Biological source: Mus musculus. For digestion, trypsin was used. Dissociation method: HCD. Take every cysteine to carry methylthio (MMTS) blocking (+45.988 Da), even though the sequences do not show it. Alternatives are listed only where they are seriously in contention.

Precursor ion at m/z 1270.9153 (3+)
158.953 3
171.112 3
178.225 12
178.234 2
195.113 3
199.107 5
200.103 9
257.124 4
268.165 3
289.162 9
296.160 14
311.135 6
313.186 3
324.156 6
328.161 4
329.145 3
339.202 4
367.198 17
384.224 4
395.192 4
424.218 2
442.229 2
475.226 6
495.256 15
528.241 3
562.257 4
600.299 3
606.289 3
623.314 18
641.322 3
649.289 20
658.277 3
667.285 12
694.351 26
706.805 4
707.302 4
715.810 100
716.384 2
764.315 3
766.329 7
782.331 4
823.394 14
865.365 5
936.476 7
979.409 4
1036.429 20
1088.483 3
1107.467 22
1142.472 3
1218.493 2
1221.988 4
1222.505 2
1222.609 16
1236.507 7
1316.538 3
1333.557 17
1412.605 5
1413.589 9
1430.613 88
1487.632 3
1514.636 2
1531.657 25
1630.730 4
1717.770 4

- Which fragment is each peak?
  171.112 [TP-CO internal]; 195.113 [PP internal]; 199.107 [TP internal]; 200.103 [AQ internal]; 257.124 [QQ internal]; 268.165 [a3]; 289.162 [y2]; 296.160 [b3]; 311.135 [QAE-H2O internal]; 313.186 [IAQ internal]; 324.156 [PPE internal]; 328.161 [AQQ internal]; 329.145 [QAE internal]; 339.202 [a4]; 367.198 [b4]; 384.224 [AIAQ internal]; 395.192 [PPEA internal]; 442.229 [QAEL internal]; 475.226 [y4]; 495.256 [b5]; 562.257 [y5]; 606.289 [b6-NH3]; 623.314 [b6]; 649.289 [y6]; 658.277 [y13-H2O 2+]; 667.285 [y13 2+]; 694.351 [b7]; 706.805 [y14-H2O 2+]; 707.302 [y14-NH3 2+]; 715.810 [y14 2+]; 764.315 [y7]; 766.329 [y15 2+]; 823.394 [b8]; 865.365 [y8]; 936.476 [b9]; 979.409 [y9]; 1036.429 [y10]; 1107.467 [y11]; 1218.493 [y12-H2O]; 1222.609 [b12]; 1236.507 [y12]; 1316.538 [y13-NH3]; 1333.557 [y13]; 1412.605 [y14-H2O]; 1413.589 [y14-NH3]; 1430.613 [y14]; 1514.636 [y15-NH3]; 1531.657 [y15]; 1630.730 [y16]; 1717.770 [y17]

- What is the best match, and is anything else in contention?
  [Gln->pyro-Glu]-QAIAQQAELSQAALEEGGSNNSVTPPEAGNTDSSGENR (0.99)

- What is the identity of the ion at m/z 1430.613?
  What appears at m/z 1430.613 is y14, namely the last 14 residues (PPEAGNTDSSGENR), charge 1+.

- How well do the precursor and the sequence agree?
  +0.7 ppm, based on a calculated m/z of 1270.9144.